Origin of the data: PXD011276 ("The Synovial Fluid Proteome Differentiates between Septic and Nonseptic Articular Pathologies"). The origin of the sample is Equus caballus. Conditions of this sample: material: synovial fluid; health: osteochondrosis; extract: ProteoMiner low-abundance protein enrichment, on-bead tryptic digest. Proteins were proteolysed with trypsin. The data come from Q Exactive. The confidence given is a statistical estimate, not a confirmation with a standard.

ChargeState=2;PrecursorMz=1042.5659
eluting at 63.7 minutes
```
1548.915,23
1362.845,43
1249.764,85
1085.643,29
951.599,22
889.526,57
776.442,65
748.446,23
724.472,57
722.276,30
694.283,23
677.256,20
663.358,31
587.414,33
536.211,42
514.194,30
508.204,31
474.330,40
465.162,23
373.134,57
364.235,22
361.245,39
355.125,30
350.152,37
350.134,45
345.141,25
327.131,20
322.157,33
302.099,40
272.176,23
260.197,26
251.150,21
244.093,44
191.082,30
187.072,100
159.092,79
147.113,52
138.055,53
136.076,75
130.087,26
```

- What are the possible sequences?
  1. ADGEYWLGLQNLHLLTLK [99%]

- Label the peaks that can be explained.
  147.11 y1 | 260.20 y2 | 361.25 y3 | 474.33 y4 | 587.41 y5 | 724.47 y6 | 951.60 y8 | 1249.76 y11 | 1362.85 y12 | 1548.92 y13 | 187.07 b2 | 244.09 b3 | 373.13 b4 | 722.28 b6 | 130.09 y1-NH3 | 355.13 b4-H2O | 345.14 a4 | 694.28 a6 | 251.15 LH internal | 302.10 DGE internal | 322.16 YW-CO internal | 350.13 GEY internal | 350.15 YW internal | 364.24 LHL internal | 465.16 DGEY internal | 536.21 GEYW internal | 136.08 immonium Y | 159.09 immonium W

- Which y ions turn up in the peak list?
  y1, y2, y3, y4, y5, y6, y8, y11, y12 and y13.

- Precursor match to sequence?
  m/z (calc) = 1042.5624; error = +3.4 ppm.

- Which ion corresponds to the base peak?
  m/z: 187.072 | Ion: b2 | Description: the first 2 residues (AD), charge 1+